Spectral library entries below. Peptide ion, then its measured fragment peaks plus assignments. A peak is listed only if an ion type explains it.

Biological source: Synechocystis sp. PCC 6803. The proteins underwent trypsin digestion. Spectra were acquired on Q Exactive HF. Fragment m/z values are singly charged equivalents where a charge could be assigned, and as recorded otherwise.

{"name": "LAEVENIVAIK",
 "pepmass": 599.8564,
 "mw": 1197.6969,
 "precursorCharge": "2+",
 "peakList": [[102.055, 33, "E immonium"], [129.102, 22, "y1-H2O"], [130.086, 16, "y1-NH3"], [147.113, 31, "y1"], [157.133, 63, "a2"], [185.128, 100, "b2"], [201.087, 19, "AE internal"], [201.123, 26, "EV-CO internal"], [229.118, 9, "EV internal"], [260.197, 5, "y2"], [300.155, 10, "AEV internal"], [314.170, 23, "b3"], [331.233, 22, "y3"], [430.302, 17, "y4"], [657.428, 21, "y6"], [786.470, 49, "y7"], [885.540, 27, "y8"], [1014.584, 31, "y9"], [1085.617, 14, "y10"]]}
Est. probability: 99%

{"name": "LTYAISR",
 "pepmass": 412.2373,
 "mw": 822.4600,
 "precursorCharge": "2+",
 "peakList": [[112.087, 1, "R-NH3 immonium"], [136.076, 31, "Y immonium"], [158.092, 1, "y1-NH3"], [175.119, 9, "y1"], [187.144, 37, "a2"], [197.128, 4, "b2-H2O"], [207.112, 6, "YA-CO internal"], [215.139, 18, "b2"], [235.107, 6, "YA internal"], [245.124, 5, "y2-NH3"], [262.150, 6, "y2"], [336.155, 2, "TYA internal"], [358.207, 3, "y3-NH3"], [360.191, 4, "b3-H2O"], [375.234, 20, "y3"], [429.245, 2, "y4-NH3"], [446.272, 37, "y4"], [591.325, 1, "y5-H2O"], [592.307, 1, "y5-NH3"], [609.335, 100, "y5"], [692.372, 2, "y6-H2O"], [710.382, 37, "y6"]]}
Est. probability: 99%

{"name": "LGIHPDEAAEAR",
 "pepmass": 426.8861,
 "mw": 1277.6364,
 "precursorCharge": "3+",
 "peakList": [[102.055, 3, "E immonium"], [110.071, 69, "H immonium"], [115.087, 3, "AA-CO internal"], [143.081, 4, "AA internal"], [143.118, 8, "a2"], [158.092, 3, "y1-NH3"], [171.113, 3, "b2"], [175.119, 12, "y1"], [201.087, 4, "EA internal"], [213.087, 7, "PD internal"], [229.129, 4, "y2-NH3"], [235.119, 3, "HP internal"], [246.156, 40, "y2"], [251.150, 7, "IH internal"], [308.171, 43, "GIH internal"], [375.198, 18, "y3"], [393.260, 3, "a4"], [413.166, 2, "PDEA internal"], [421.255, 6, "b4"], [429.700, 3, "y8++"], [446.235, 26, "y4"], [517.272, 15, "y5"], [628.304, 6, "y6-H2O"], [646.315, 20, "y6"], [734.379, 3, "a7"], [761.342, 11, "y7"], [762.377, 9, "b7"], [833.414, 4, "b8"], [840.383, 3, "y8-H2O"], [858.394, 100, "y8"], [977.443, 6, "y9-H2O"], [995.452, 12, "y9"], [1165.558, 13, "y11"]]}
Est. probability: 99%

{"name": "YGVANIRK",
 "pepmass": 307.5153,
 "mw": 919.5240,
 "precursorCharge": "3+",
 "peakList": [[129.102, 60, "y1-H2O"], [130.086, 2, "y1-NH3"], [136.076, 100, "Y immonium"], [143.118, 3, "VA-CO internal"], [147.113, 3, "y1"], [157.097, 20, "GV internal"], [171.113, 2, "VA internal"], [186.087, 2, "AN internal"], [193.097, 2, "a2"], [221.092, 3, "b2"], [228.134, 2, "NI internal"], [303.213, 3, "y2"], [416.297, 5, "y3"], [455.272, 2, "ANIR internal"], [513.314, 3, "y4-NH3"], [530.340, 14, "y4"], [584.351, 7, "y5-NH3"], [601.377, 56, "y5"], [700.445, 3, "y6"], [757.466, 6, "y7"]]}
Est. probability: 99%

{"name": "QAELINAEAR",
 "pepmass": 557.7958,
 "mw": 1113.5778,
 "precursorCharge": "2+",
 "peakList": [[101.071, 15, "a1"], [102.055, 12, "E immonium"], [172.108, 31, "a2"], [175.119, 19, "y1"], [182.092, 26, "b2-H2O"], [200.103, 14, "b2"], [246.156, 32, "y2"], [311.134, 21, "b3-H2O"], [424.218, 11, "b4-H2O"], [425.202, 12, "b4-NH3"], [446.235, 15, "y4"], [560.278, 93, "y5"], [673.363, 100, "y6"], [786.445, 51, "y7"], [915.488, 89, "y8"]]}
Est. probability: 99%

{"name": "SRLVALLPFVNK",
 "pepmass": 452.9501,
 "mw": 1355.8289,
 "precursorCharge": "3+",
 "peakList": [[129.102, 9, "y1-H2O"], [130.086, 1, "y1-NH3"], [147.113, 5, "y1"], [217.133, 12, "PF-CO internal"], [243.145, 2, "y2-H2O"], [244.129, 3, "y2-NH3"], [244.140, 2, "b2"], [245.128, 20, "PF internal"], [261.155, 21, "y2"], [344.196, 8, "PFV internal"], [357.224, 1, "b3"], [360.223, 13, "y3"], [456.292, 3, "b4"], [458.239, 4, "PFVN internal"], [499.335, 3, "a5"], [507.292, 16, "y4"], [510.303, 2, "b5-NH3"], [527.329, 33, "b5"], [587.317, 2, "y5-NH3"], [604.344, 81, "y5"], [612.418, 30, "a6"], [640.413, 100, "b6"], [717.429, 3, "y6"], [725.503, 12, "a7"], [753.497, 16, "b7"]]}
Est. probability: 99%